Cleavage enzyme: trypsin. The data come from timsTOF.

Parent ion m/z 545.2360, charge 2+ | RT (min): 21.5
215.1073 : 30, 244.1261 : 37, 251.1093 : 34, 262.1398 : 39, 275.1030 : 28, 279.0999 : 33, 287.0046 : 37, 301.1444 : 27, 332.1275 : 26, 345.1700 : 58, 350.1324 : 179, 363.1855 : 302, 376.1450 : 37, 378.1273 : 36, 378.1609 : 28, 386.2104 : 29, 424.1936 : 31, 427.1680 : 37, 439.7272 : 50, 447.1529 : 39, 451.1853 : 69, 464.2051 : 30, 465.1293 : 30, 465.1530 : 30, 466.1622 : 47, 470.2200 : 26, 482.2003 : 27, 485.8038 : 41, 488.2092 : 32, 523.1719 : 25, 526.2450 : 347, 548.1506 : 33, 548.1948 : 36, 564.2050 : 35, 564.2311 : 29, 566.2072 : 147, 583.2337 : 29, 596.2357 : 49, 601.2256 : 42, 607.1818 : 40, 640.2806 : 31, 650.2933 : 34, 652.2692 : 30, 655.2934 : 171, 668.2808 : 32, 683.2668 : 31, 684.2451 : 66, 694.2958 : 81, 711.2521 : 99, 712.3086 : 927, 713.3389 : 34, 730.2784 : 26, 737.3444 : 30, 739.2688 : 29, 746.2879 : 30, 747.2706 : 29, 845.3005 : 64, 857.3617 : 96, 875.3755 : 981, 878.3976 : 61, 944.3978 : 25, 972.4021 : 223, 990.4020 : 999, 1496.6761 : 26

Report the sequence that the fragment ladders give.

The precursor is at m/z 545.2360, its charge is 2+, and its neutral mass is 1088.457 Da.

y ladder, starting at 19.018 for water plus a proton, read from the C-terminus:
y2 262.1398: +243.1220 = a gap (could be D + K, or R + S, in either order)
y3 363.1855: +101.0457 = T
y4 526.2450: +163.0595 = Y
y5 655.2934: +129.0484 = E
y6 712.3086: +57.0152 = G
y7 875.3755: +163.0669 = Y
y8 990.4020: +115.0265 = D
How far from the last y ion to MH+? 99.06 = V

b ions in order from the N-terminus, measured from a proton (1.007):
b ion 378.1609: +377.1536 = an unresolved gap
b ion 564.2311: +186.0702 = a gap (could be W, or A + D, or E + G, in either order)

Result: VDYGEYT<243.1220>, incomplete where a mass is shown.

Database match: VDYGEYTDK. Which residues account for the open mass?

243.1220 = DK (calculated 243.122)
The peptide's calculated mass is 1088.466 Da.

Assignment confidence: 0.99
Peak assignments: 244.1261 [y2-H2O] | 262.1398 [y2] | 345.1700 [y3-H2O] | 350.1324 [int. YGE] | 363.1855 [y3] | 378.1609 [b3] | 526.2450 [y4] | 564.2311 [b5] | 655.2934 [y5] | 694.2958 [y6-H2O] | 712.3086 [y6] | 857.3617 [y7-H2O] | 875.3755 [y7] | 972.4021 [y8-H2O] | 990.4020 [y8]